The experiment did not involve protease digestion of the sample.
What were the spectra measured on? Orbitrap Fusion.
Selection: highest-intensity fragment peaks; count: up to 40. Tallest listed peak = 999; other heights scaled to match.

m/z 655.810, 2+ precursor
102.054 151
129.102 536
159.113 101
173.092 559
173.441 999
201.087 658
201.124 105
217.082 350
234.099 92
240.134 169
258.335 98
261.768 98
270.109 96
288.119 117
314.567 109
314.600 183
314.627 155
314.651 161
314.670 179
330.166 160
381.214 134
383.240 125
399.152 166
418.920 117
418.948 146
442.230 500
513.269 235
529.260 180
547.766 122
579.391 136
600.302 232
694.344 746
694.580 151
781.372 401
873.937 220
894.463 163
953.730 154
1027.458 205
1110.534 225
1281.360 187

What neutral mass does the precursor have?
1309.605 Da [(m/z − 1.00728) × 2].

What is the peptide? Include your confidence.
AESELSPSEKAY
Probability: 0.99

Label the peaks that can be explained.
694.344 y6; 201.087 b2; 173.092 a2; 442.230 internal-PSEK; 781.372 y7; 513.269 internal-PSEKA; 1110.534 y10; 399.152 b4-H2O; 894.463 y8; 330.166 internal-SEL; 102.054 imm. E; 381.214 y3; 288.119 b3; 270.109 b3-H2O

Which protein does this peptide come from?
Short transient receptor potential channel 4 (TRPC4, Q9UBN4), residues 25 to 36.

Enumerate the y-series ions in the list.
y3, y6, y7, y8 and y10.